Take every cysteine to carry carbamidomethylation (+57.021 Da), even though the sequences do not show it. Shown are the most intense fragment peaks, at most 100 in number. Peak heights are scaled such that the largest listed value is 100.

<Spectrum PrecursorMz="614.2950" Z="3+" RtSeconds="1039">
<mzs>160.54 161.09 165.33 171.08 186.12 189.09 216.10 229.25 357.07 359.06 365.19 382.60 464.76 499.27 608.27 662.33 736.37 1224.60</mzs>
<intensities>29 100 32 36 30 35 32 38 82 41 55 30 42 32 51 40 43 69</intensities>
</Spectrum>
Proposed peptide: TSTNNVSSNSLKNESMK
Estimated confidence: probable
Mods: none
Theoretical neutral mass: 1839.8633 Da
Precursor mass error: -0.0 ppm
Intensity explained: 56%
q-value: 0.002
Observed mass: 1839.863 Da
Residues the ladder does not order: T1-S2, T3-N5, S7-L11, N13-E14, S15-K17
What each peak is: 365.19: y3+, 608.27: y5+, 736.37: y6+, 1224.60: y11+, 662.33: y12++, 189.09: b2+, 171.08: b2-H2O+, 161.09: a2+, 216.10: internal-TN

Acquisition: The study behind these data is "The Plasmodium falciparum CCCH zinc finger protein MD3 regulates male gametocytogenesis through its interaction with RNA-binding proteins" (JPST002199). Recorded for this sample: organism: Plasmodium falciparum. Enzymatic digestion was performed using trypsin. Fragmentation was done with HCD.